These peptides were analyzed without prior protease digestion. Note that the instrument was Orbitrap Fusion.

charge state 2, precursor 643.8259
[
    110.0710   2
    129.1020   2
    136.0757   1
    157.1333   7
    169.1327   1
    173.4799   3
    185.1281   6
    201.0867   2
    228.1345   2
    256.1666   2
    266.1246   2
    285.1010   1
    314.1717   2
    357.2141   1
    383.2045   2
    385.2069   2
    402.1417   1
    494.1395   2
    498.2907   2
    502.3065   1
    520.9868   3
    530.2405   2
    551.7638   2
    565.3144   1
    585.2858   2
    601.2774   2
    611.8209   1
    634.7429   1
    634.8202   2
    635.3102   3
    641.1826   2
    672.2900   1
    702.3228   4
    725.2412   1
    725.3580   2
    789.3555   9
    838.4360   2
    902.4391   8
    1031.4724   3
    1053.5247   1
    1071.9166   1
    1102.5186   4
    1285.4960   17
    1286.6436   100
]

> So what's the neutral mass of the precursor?
Multiplying (m/z − 1.00728) by 2 gives a neutral mass of 1285.637 Da.

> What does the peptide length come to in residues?
Peptide length = 12 residues.

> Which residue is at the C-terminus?
The residue is valine (V).

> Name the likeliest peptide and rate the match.
ALAELSTAM(+15.99)HQV
ID confidence: 99%

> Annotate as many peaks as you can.
  383.2045 y3
  530.2405 y4
  601.2774 y5
  702.3228 y6
  789.3555 y7
  902.4391 y8
  1031.4724 y9
  1102.5186 y10
  551.7638 y10++
  185.1281 b2
  256.1666 b3
  385.2069 b4
  498.2907 b5
  585.2858 b11++
  228.1345 y2-H2O
  725.3580 y7-CH4SO
  838.4360 y8-CH4SO
  157.1333 a2
  357.2141 a4
  611.8209 p-CH4SO++
  634.8202 p-H2O++
  635.3102 p-NH3++
  1286.6436 p
  314.1717 LAE internal
  110.0710 imm. H

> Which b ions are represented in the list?
b2, b3, b4, b5 and b11.

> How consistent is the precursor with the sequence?
Computed m/z 643.8241, giving +2.8 ppm error.